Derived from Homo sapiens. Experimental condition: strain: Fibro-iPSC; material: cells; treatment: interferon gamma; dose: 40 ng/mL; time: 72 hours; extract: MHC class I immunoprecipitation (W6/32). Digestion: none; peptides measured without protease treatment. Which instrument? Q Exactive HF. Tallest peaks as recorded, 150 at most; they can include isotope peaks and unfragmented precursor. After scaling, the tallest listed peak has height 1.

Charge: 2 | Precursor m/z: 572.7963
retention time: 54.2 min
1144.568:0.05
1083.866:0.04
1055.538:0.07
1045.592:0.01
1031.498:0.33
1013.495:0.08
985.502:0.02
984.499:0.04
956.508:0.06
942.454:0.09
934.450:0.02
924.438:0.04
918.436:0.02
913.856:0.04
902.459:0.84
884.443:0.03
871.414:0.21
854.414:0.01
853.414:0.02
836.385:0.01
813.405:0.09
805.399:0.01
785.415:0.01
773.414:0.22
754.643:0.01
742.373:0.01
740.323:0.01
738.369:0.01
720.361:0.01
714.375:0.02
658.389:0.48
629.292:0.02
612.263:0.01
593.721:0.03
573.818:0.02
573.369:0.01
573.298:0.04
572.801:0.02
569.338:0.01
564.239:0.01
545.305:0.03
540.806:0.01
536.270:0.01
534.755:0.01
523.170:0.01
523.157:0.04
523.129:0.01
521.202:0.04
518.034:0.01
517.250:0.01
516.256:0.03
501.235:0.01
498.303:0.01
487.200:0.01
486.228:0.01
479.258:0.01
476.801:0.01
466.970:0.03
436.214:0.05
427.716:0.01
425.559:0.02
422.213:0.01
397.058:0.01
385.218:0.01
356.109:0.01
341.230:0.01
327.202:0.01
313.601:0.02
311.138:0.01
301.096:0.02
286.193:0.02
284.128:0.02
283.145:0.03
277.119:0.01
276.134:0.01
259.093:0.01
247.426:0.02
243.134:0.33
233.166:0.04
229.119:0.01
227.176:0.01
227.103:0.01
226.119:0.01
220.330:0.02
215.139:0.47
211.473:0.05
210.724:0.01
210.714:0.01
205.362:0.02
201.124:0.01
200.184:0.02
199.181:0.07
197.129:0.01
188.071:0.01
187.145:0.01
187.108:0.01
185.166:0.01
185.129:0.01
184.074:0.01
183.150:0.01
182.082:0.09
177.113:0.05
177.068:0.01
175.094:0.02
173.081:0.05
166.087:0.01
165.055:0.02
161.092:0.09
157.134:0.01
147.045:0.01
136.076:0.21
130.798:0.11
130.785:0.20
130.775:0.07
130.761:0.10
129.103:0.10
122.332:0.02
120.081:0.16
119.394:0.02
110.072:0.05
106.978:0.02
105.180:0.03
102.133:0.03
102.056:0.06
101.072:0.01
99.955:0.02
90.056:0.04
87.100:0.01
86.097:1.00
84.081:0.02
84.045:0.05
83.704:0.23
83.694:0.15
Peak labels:
90.056: y1 +A
161.092: y2 +A
545.305: y5 +RDL
658.389: y6 +I
773.414: y7 +D
902.459: y8 +E
1031.498: y9 +E
516.256: y9++
243.134: b2 +IE
487.200: b4 +ED
871.414: b7 +IRD
436.214: b7++
984.499: b8 +L
1055.538: b9 +A
884.443: y8-H2O
1013.495: y9-H2O
738.369: b6-H2O
853.414: b7-H2O
215.139: a2
956.508: a8
157.134: internal LA-CO
185.129: internal LA
201.124: internal DI-CO
229.119: internal DI
259.093: internal EE
385.218: internal DIR
498.303: internal IRDL
84.045: imm E-H2O
86.097: imm L/I
102.056: imm E
87.100: imm L/I isotope
854.414: b7-H2O isotope
985.502: b8 isotope
Potential peptides:
1. IEEDIRDLAA: confident
Modified residues: none
Calculated mass: 1143.5772 Da
Bonds covered: 8 of 9
Taxon: Homo sapiens
Order not shown by the fragments: R6-D7